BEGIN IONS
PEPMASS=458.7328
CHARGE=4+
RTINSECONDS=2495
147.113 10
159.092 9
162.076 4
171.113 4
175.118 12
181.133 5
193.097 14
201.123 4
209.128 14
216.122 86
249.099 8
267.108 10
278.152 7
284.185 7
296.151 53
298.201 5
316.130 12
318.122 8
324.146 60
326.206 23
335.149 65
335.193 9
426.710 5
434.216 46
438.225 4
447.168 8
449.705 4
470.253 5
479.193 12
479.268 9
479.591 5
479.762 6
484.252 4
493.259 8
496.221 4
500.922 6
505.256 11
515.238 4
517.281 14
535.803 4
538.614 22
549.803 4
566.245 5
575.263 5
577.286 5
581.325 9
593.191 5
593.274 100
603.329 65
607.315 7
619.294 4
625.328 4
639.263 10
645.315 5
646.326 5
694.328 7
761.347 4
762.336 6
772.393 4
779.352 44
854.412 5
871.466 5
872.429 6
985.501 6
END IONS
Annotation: y1 = 175.118; y2 = 335.149; y3 = 434.216; y4 = 505.256; y5 = 619.294; b2 = 267.108; b8 = 872.429; b9 = 985.501; b9++ = 493.259; b10++ = 549.803; b11++ = 607.315; y2-NH3 = 318.122; b2-H2O = 249.099; b8-H2O = 854.412; b9-H2O++ = 484.252
First choice: EHGGKYTVILDNAVC(+57.02)R - firm, 99%
PTMs: carbamidomethylation on C15 | Precursor error: -1.4 ppm | Cleavages seen: 9 of 15 | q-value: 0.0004 | Source protein: Titin (Ttn, A2ASS6) | Position in protein: 29418-29433 | Organism: Mus musculus | Order not shown by the fragments: E1-H2, G3-V8

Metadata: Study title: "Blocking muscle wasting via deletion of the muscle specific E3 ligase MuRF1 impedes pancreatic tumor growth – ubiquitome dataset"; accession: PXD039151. The sample was obtained from Mus musculus. Sample conditions: material: tibialis anterior muscle (pooled); extract: diGly (K-ε-GG) ubiquitin remnant peptide enrichment. enzyme=trypsin. Tandem mass spectra were obtained on Orbitrap Fusion Lumos by means of HCD fragmentation.